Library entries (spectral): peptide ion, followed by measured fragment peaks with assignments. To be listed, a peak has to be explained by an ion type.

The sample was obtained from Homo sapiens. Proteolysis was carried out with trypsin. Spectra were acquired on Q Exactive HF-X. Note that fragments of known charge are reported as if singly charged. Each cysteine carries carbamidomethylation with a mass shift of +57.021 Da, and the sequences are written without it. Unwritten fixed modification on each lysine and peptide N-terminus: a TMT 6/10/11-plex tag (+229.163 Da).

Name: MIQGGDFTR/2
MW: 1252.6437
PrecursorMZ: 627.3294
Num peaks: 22
101.071 4 imm. Q
112.087 7 imm. R-NH3
120.081 22 imm. F
158.093 11 y(1)-NH3
175.119 43 y(1)
230.171 100 cleaved tag
259.141 9 y(2)-NH3
276.167 4 y(2)
333.217 13 a(1)
361.212 29 b(1)
406.210 3 y(3)-NH3
423.236 35 y(3)
446.303 7 a(2)
474.296 16 b(2)
602.354 9 b(3)
652.306 5 y(6)
763.340 4 y(7)-NH3
780.367 5 y(7)
831.425 32 b(6)
893.451 10 y(8)
978.493 3 b(7)
1253.654 45 p
Probability correct: 0.99